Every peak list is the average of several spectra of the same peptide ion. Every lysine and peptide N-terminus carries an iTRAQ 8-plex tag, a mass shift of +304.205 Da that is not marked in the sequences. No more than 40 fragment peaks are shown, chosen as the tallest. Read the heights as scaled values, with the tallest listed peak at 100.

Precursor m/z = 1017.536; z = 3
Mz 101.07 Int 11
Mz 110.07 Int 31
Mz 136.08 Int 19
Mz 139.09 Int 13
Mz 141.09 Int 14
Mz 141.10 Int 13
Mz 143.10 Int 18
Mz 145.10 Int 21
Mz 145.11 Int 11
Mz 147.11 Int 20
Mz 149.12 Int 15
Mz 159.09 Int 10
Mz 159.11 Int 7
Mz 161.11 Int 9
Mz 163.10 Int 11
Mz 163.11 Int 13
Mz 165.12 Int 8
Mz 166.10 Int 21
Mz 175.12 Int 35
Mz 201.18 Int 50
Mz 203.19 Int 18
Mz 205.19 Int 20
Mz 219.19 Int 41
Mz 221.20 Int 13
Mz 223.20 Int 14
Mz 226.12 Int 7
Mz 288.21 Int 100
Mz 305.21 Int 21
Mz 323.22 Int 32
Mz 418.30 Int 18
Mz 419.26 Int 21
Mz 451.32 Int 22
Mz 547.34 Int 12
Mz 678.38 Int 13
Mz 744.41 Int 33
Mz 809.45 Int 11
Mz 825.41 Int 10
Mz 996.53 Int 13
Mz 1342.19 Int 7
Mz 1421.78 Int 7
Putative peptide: NSTAM(+15.99)LTTFNEVNMKPIMDLR
Confidence in the match: 90%
Chemical formula: C117[13C]14H220N34[15N]2O40S3
Explained intensity: 31%
Source protein: Dihydrolipoyllysine-residue succinyltransferase component of 2-oxoglutarate dehydrogenase complex (sucB, P0AFG6)
Organism: Escherichia coli
Residues whose order the peaks leave open: S2-A4, L6-V12, N13-K15, P16-D19
Explained peaks: y1 175.12; y2 288.21; cleaved tag 305.21; b1 419.26; b4 678.38; y6 744.41; b5 825.41; y9 1421.78

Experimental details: The origin of the sample is Escherichia coli. Fragmentation | HCD.